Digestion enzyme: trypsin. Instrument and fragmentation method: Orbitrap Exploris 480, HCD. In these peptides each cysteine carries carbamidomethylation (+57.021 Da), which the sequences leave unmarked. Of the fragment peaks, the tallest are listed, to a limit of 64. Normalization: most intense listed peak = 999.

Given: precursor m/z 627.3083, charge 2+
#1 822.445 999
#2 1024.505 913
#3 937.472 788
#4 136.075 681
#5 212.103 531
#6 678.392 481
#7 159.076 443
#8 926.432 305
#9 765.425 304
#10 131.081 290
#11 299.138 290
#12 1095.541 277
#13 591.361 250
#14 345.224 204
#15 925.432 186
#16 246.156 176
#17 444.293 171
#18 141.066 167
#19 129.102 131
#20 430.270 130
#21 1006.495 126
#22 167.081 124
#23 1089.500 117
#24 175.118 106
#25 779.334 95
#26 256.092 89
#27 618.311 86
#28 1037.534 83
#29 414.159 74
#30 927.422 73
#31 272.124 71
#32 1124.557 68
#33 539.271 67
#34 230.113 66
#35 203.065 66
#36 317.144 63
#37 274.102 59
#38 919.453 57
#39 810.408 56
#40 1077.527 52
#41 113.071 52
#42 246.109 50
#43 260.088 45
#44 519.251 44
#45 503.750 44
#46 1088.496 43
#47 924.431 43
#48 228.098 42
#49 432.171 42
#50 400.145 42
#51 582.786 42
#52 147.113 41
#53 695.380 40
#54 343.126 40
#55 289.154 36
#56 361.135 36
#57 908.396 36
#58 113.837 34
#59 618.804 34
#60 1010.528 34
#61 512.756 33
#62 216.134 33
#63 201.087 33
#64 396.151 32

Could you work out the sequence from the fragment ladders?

The neutral mass of the precursor (m/z 627.3083, 2+) is 1252.602 Da.

y series (read from the C-terminus; start 19.018, water plus a proton):
y1 175.118: +156.100 = R
y2 246.156: +71.038 = A
y3 345.224: +99.068 = V
y4 444.293: +99.069 = V
y5 591.361: +147.068 = F
y6 678.392: +87.031 = S
y7 765.425: +87.033 = S
y8 822.445: +57.020 = G
y9 937.472: +115.027 = D
y10 1024.505: +87.033 = S
y11 1095.541: +71.036 = A
The whole peptide (MH+) lies 158.07 above the last y ion, matching a gap, perhaps A + S, or G + T

Take a proton (1.007) as the start and read the b series from the N-terminus:
b2 159.076: +158.069 = a gap, perhaps A + S, or G + T
b3 230.113: +71.037 = A
b4 317.144: +87.031 = S
b5 432.171: +115.027 = D

Partial sequence: {158.069}ASDGSSFVVAR.

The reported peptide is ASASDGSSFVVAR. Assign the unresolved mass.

158.069 Da is AS, whose residues add up to 158.069.
Calculated mass 1252.605 Da; observed 1252.602 Da.

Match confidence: 99%
Annotation: a2 = 131.08, b2-H2O = 141.07, b2 = 159.08, y1 = 175.12, internal-SD = 203.07, b3-H2O = 212.10, internal-SAS-H2O = 228.10, b3 = 230.11, internal-SAS = 246.11, y2 = 246.16, internal-ASD-H2O = 256.09, internal-SDG = 260.09, internal-ASD = 274.10, b4-H2O = 299.14, b4 = 317.14, y3 = 345.22, internal-SASD = 361.14, b5-H2O = 414.16, b5 = 432.17, y4 = 444.29, y10-H2O(2+) = 503.75, y10(2+) = 512.76, y11-H2O(2+) = 539.27, y12-H2O(2+) = 582.79, y5 = 591.36, y6 = 678.39, y7 = 765.43, y8 = 822.45, y9-H2O = 919.45, y9 = 937.47, y10-H2O = 1006.50, y10 = 1024.51, y11-H2O = 1077.53, y11 = 1095.54